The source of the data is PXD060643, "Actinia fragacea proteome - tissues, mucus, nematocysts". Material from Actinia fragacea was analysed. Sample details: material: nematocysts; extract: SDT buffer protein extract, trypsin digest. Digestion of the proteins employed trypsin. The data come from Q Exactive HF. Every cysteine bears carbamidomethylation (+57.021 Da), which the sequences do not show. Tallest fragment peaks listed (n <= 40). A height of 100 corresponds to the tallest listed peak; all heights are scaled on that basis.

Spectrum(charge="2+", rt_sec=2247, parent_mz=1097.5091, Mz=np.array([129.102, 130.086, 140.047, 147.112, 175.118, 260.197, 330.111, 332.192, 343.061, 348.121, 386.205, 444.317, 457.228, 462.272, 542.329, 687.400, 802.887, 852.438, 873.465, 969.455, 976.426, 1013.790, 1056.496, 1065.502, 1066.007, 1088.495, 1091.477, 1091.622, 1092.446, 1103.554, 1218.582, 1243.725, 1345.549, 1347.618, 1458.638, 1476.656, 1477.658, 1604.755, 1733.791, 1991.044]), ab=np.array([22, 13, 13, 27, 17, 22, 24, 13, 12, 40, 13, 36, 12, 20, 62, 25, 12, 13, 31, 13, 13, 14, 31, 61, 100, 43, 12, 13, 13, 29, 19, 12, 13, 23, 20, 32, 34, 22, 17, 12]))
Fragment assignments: 1066.01 [parent-CH4SO++ isotope]; 1065.50 [parent-CH4SO++]; 1088.50 [parent-H2O++]; 348.12 [b(3)]; 444.32 [y(4)]; 1477.66 [y(14) isotope]; 1476.66 [y(14)]; 873.47 [y(9)]; 1103.55 [y(11)]; 147.11 [y(1)]; 687.40 [y(7)]; 330.11 [b(3)-H2O]; 1347.62 [y(13)]; 1604.76 [y(15)]; 129.10 [y(1)-H2O]; 260.20 [y(2)]; 1458.64 [y(14)-H2O]; 1218.58 [y(12)]; 1733.79 [y(16)]; 130.09 [y(1)-NH3]; 976.43 [b(8)]; 802.89 [y(15)++]
Candidate peptides:
#1 EAM(ox)IEKEEDTEGEGADALIK, probability 0.99
Mods: oxidation on M3; Chemical formula: C90H148N22O39S; Theoretical neutral mass: 2192.9995 Da; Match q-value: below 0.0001; Measured neutral mass: 2193.004 Da; Order not fixed by the main ion series: E1-M3, T10-E11, G12-E13, G14-D16, A17-L18